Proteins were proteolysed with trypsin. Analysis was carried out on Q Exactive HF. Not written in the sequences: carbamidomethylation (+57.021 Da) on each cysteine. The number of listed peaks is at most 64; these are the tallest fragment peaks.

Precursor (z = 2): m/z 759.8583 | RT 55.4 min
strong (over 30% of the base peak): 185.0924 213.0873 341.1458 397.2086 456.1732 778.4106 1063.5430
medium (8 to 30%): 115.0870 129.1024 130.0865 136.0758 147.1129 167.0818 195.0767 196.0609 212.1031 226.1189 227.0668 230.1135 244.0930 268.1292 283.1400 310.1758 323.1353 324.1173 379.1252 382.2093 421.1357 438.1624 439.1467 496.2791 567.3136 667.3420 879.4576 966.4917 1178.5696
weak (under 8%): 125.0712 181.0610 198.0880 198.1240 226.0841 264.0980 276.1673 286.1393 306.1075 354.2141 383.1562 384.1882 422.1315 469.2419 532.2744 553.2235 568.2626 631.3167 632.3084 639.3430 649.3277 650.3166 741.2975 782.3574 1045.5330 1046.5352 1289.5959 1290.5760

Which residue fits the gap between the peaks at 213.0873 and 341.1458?
The match is glutamine (Q): gap 128.0585, residue mass 128.0586.

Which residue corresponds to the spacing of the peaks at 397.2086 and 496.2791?
gap=99.0705; residue=valine (V); residue mass=99.0684

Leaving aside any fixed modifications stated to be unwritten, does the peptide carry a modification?
Negative.

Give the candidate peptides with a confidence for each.
- DPQDPSTPNAVSYK 99%

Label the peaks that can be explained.
1063.5430	y10
341.1458	b3
185.0924	a2
778.4106	y7
456.1732	b4
213.0873	b2
397.2086	y3
226.1189	PQ internal
244.0930	QD internal
1178.5696	y11
283.1400	PNA internal
382.2093	PNAV internal
195.0767	b2-H2O
147.1129	y1
323.1353	b3-H2O
212.1031	PN internal
496.2791	y4
966.4917	y9
310.1758	y2
324.1173	b3-NH3
879.4576	y8
567.3136	y5
439.1467	b4-NH3
438.1624	b4-H2O
129.1024	y1-H2O
136.0758	Y immonium
268.1292	PST-H2O internal
130.0865	y1-NH3
198.1240	PQ-CO internal
469.2419	PNAVS internal
1046.5352	y10-H2O 13C
1045.5330	y10-H2O
1289.5959	y12-NH3
532.2744	y10++
384.1882	TPNA internal
286.1393	PST internal
632.3084	PNAVSY internal
553.2235	b5

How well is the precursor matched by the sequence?
Calculated m/z 759.8572 implies an error of +1.5 ppm.

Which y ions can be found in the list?
y1, y2, y3, y4, y5, y7, y8, y9, y10 and y11.